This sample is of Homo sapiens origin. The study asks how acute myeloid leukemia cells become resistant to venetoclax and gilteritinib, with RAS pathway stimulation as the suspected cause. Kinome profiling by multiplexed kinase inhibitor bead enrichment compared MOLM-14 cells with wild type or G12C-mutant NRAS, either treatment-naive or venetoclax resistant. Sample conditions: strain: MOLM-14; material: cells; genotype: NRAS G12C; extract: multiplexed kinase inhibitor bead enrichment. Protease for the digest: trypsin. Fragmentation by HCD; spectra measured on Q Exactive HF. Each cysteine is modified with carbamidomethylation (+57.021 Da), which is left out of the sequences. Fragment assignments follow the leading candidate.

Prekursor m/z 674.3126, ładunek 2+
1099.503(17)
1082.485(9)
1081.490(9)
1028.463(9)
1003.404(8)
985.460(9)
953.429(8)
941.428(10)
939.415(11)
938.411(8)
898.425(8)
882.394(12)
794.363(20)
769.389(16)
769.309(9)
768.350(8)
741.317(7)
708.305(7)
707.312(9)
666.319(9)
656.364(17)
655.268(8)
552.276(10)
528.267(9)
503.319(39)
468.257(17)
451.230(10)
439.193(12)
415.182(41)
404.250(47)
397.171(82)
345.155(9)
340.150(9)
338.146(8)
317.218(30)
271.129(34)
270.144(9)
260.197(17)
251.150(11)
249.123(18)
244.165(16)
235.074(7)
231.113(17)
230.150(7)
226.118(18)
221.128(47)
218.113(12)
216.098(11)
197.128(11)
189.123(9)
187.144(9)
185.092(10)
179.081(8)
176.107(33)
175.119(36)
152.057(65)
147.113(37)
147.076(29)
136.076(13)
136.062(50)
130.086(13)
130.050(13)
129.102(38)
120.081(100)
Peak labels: [(147.076, "y1"), (218.113, "y2"), (468.257, "y4"), (769.389, "y7"), (898.425, "y8"), (985.460, "y9"), (1099.503, "y10"), (249.123, "b2"), (130.050, "y1-NH3"), (451.230, "y4-NH3"), (1081.490, "y10-H2O"), (1082.485, "y10-NH3"), (231.113, "b2-H2O"), (345.155, "b3-H2O"), (221.128, "a2"), (338.146, "internal AEH"), (439.193, "internal TAEH"), (120.081, "Imm-F")]
Best candidate: FTNSETAEHIAQ [99%]
Modifications: none | Molecular formula: C57H86N16O22 | Precursor mass error: +0.3 ppm | Share of listed intensity explained: 29% | Bonds covered: 7 of 11 | Protein's organism: Homo sapiens | Specificity: one end was not made by the enzyme